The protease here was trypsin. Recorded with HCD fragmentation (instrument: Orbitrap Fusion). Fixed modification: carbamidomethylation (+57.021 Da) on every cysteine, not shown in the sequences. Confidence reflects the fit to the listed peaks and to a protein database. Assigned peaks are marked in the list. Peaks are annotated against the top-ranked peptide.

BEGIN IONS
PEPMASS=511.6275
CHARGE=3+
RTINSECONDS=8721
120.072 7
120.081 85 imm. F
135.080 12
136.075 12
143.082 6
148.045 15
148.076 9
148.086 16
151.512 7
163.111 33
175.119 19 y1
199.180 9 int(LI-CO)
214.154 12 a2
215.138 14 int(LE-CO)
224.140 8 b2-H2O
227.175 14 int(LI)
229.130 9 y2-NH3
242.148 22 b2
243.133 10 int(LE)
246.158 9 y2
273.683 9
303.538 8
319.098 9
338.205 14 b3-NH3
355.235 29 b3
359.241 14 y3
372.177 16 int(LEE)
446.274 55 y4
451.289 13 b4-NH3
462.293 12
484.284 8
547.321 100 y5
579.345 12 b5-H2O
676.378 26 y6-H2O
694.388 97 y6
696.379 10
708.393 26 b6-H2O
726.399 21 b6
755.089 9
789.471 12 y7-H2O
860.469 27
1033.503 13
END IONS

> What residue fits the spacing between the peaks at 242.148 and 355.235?
Gap of 113.087 observed, consistent with residue mass 113.084 for leucine or isoleucine (L/I).

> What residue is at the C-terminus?
R, that is, arginine.

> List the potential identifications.
QLILEEIFTSLAR, very strong

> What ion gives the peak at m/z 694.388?
The signal at m/z 694.388 is annotated y6: the last 6 residues (FTSLAR), charge 1+.